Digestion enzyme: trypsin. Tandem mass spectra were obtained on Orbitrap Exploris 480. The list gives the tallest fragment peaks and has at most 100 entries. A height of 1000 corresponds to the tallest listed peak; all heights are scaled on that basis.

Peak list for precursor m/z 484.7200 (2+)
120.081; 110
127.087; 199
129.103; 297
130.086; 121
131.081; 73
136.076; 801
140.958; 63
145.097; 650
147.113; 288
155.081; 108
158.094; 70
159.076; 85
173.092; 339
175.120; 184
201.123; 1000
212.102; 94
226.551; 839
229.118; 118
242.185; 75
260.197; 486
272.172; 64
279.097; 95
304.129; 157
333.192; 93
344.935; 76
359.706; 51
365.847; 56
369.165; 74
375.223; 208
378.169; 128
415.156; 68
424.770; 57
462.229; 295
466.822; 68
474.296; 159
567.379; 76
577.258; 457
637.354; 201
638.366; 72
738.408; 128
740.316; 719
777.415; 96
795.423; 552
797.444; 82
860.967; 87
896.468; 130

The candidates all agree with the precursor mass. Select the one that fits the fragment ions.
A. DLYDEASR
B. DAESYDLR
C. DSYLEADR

A fits best. Match counts for b and y ions: 6 for A, 1 for B and 1 for C.

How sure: firm
Peak assignments:
136.08: imm. Y
158.09: y1-17
175.12: y1
201.12: a2
229.12: b2
333.19: y3
462.23: y4
577.26: y5
740.32: y6